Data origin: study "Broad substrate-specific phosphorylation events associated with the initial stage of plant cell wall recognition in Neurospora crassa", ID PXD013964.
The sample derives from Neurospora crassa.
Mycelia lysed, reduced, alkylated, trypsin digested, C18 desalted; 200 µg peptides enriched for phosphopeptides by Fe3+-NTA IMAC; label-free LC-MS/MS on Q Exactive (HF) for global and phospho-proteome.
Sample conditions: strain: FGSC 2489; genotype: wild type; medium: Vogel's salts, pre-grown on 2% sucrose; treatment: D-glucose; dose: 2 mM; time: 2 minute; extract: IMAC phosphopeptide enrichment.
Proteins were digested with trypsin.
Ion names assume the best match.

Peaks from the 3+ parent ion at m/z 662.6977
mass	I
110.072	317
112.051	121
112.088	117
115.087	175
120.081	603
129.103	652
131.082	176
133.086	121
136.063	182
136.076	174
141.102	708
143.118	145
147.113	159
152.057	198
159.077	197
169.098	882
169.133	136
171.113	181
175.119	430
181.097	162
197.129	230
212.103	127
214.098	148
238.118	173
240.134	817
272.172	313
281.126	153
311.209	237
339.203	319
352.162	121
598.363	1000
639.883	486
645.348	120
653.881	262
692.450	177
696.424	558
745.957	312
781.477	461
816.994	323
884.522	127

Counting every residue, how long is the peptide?
18 amino acid residues.

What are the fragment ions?
175.119: y1 +R, 272.172: y2 +P, 598.363: y10++, 159.077: b2 +GT, 639.883: y11-H3PO4++, 696.424: y12-H3PO4++, 745.957: y13-H3PO4++, 781.477: y14-H3PO4++, 816.994: y15-H3PO4++, 238.118: b3-H2O, 131.082: a2, 240.134: internal PAA, 339.203: internal PAAV, 112.088: immonium R-NH3

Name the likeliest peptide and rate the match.
GTPAAVIT[+79.9663]PTIIEITRPR
Posterior probability: 99%